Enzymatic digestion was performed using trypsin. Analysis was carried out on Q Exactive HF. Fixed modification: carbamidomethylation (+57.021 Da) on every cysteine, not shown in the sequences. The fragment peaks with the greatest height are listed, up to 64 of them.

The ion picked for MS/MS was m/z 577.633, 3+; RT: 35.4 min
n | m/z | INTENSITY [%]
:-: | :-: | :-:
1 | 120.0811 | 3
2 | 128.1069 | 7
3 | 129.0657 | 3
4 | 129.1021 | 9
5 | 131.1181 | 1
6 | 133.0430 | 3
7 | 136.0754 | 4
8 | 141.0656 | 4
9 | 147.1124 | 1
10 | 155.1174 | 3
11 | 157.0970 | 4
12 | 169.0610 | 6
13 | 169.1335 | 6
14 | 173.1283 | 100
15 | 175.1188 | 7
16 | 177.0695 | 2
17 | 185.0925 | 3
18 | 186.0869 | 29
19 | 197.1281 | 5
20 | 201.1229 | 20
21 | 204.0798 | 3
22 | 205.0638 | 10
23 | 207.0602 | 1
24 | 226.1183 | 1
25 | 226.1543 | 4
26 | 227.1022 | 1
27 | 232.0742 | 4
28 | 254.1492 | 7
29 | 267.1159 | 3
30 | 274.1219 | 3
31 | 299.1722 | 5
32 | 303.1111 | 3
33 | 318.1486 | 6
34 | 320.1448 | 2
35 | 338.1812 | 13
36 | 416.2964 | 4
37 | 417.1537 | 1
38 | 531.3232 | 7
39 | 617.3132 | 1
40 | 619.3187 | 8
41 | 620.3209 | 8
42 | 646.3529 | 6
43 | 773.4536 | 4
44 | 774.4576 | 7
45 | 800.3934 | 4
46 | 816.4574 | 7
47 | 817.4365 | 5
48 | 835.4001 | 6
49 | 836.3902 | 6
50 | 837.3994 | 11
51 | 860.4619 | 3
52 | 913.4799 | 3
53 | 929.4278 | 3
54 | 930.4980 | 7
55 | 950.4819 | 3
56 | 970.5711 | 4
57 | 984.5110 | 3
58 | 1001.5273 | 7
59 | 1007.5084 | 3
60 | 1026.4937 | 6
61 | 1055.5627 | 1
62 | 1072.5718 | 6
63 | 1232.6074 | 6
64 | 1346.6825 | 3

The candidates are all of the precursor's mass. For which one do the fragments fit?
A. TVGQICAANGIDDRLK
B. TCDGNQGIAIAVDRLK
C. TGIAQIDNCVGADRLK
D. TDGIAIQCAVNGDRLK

A
Totals of matched b and y ions: 10 for A, 3 for B, 3 for C and 3 for D.

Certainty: very high
What each peak is:
  173.1283 a2
  186.0869 internal GQ
  201.1229 b2
  129.1021 y1-H2O
  930.4980 y8
  531.3232 y4
  816.4574 y7
  1001.5273 y9
  1232.6074 y11
  1072.5718 y10
  646.3529 y5
  299.1722 internal GQI
  157.0970 internal VG
  232.0742 internal CA
  416.2964 y3
  303.1111 internal CAA
  204.0798 internal CA-CO
  133.0430 immonium C(cam)
  274.1219 internal IC
  913.4799 y8-NH3
  984.5110 y9-NH3
  417.1537 internal CAAN
  147.1124 y1